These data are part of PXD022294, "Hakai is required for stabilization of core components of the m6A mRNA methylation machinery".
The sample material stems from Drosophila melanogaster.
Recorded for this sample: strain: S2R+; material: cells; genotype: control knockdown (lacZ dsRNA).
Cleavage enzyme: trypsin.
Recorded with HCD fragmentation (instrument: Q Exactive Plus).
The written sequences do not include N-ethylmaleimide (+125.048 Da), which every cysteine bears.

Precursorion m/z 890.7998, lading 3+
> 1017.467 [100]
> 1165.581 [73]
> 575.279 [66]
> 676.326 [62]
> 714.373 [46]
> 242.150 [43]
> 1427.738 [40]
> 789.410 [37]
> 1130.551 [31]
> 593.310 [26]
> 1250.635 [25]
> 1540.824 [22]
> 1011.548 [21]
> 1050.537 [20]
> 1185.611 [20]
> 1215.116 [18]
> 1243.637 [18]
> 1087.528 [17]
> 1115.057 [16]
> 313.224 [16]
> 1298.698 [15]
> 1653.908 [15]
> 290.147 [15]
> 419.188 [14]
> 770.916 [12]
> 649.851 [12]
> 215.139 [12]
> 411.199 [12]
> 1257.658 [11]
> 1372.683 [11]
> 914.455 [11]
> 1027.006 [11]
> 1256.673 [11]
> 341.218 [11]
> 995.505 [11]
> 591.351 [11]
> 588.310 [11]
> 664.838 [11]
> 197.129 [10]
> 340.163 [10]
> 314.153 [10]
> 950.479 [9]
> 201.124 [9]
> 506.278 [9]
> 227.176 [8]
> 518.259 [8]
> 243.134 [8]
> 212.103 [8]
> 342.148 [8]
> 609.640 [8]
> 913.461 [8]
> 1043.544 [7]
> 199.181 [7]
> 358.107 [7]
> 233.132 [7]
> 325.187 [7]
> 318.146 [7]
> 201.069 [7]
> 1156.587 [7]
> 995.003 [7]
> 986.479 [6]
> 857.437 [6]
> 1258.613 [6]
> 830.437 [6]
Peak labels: 290.147 = y2; 419.188 = y3; 518.259 = y4; 575.279 = y5; 676.326 = y6; 789.410 = y7; 1017.467 = y8; 1130.551 = y9; 1243.637 = y10; 1372.683 = y11; 950.479 = y15^2; 1050.537 = y17^2; 1115.057 = y18^2; 1165.581 = y19^2; 1215.116 = y20^2; 1250.635 = y21^2; 242.150 = b3; 341.218 = b4; 1185.611 = b11; 593.310 = b11^2; 1298.698 = b12; 649.851 = b12^2; 1427.738 = b13; 714.373 = b13^2; 1540.824 = b14; 770.916 = b14^2; 1653.908 = b15; 1156.587 = y19-18^2; 313.224 = a4; 197.129 = int LT-18; 199.181 = int LL-28; 201.124 = int VT; 215.139 = int LT; 227.176 = int LL; 243.134 = int LE; 314.153 = int LC-28; 342.148 = int LC
Peptide candidates:
- VAAVTESLERELELLCLTGVEDR | 0.90
Modifications: only the fixed ones
Calculated monoisotopic mass: 2669.3582 Da
Matched intensity: 78%
Bonds covered: 17 of 22
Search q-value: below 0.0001